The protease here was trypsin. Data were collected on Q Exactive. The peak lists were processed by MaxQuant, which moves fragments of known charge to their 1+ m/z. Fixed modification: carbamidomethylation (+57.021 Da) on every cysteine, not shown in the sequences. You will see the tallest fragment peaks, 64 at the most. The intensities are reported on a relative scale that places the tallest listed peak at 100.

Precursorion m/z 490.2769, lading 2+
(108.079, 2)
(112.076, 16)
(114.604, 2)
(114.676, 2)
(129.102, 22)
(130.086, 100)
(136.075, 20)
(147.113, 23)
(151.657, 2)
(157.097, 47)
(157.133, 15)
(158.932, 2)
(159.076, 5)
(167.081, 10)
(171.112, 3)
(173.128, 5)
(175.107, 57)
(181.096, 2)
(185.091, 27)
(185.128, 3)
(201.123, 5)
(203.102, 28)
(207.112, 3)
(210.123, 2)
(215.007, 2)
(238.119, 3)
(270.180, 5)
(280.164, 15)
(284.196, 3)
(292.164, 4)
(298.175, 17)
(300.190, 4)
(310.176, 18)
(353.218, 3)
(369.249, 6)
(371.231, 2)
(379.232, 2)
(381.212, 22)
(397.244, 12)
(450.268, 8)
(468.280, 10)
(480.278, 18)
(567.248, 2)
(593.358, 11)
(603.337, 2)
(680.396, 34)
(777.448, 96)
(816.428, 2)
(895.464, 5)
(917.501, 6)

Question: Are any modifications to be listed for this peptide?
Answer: No modifications to list.

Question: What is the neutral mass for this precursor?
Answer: It comes to 978.539 Da, via (m/z − 1.00728) × 2.

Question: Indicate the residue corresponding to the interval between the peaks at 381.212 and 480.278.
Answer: The separation is 99.066, consistent with valine (V) at residue mass 99.068.

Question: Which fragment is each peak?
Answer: 129.10 (y1-H2O), 130.09 (y1-NH3), 136.08 (Imm-Y), 147.11 (y1), 171.11 (int VA), 173.13 (int SI-CO), 175.11 (a2), 185.09 (b2-H2O), 201.12 (int SI), 203.10 (b2), 280.16 (int PSI-H2O), 284.20 (int IVA), 292.16 (y2-H2O), 298.18 (int PSI), 300.19 (int SIV), 310.18 (y2), 371.23 (int SIVA), 381.21 (y3), 397.24 (int PSIV), 468.28 (int PSIVA), 480.28 (y4), 680.40 (y6), 777.45 (y7)

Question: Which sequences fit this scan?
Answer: {"TTPSIVAYK": 0.99}

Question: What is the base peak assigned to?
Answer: It is y1-NH3 at m/z 130.086: the last residue (K), charge 1+ after loss of ammonia.